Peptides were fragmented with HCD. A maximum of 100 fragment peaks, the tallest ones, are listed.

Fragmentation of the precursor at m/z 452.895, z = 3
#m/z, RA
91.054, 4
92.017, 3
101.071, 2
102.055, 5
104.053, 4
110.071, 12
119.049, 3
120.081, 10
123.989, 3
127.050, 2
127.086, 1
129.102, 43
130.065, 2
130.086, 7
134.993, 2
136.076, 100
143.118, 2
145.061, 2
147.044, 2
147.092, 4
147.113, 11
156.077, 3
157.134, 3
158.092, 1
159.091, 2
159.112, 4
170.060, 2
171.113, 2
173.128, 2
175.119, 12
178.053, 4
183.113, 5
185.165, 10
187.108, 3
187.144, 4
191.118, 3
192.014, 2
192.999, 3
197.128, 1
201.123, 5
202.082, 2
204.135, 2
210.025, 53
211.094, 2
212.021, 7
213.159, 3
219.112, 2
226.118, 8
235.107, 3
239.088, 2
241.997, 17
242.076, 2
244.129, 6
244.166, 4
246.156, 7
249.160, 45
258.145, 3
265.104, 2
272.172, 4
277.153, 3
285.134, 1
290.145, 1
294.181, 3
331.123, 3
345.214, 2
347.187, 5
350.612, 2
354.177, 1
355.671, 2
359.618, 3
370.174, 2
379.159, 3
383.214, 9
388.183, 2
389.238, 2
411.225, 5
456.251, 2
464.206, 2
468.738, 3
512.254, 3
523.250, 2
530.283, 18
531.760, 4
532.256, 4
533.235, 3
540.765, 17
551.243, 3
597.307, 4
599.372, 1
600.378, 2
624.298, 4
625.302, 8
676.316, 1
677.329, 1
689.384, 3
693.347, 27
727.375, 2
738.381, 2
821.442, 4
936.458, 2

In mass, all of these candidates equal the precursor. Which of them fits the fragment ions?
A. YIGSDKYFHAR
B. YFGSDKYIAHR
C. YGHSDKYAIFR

Option A: YIGSDKYFHAR.

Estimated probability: 0.99
Identified fragments:
m/z 110.07: imm H
m/z 120.08: imm F
m/z 127.05: internal-GS-H2O
m/z 136.08: imm Y
m/z 143.12: internal-IG-CO
m/z 145.06: internal-GS
m/z 158.09: y1-NH3+
m/z 171.11: internal-IG
m/z 175.12: y1+
m/z 244.13: internal-DK
m/z 246.16: y2+
m/z 249.16: a2+
m/z 258.15: internal-IGS
m/z 277.15: b2+
m/z 285.13: internal-FH
m/z 383.21: y3+
m/z 388.18: internal-GSDK
m/z 411.23: y6++
m/z 468.74: y7++
m/z 512.25: y8++
m/z 530.28: y4+
m/z 531.76: y9-H2O++
m/z 532.26: y9-NH3++
m/z 540.77: y9++
m/z 597.31: y10++
m/z 676.32: y5-NH3+
m/z 693.35: y5+
m/z 821.44: y6+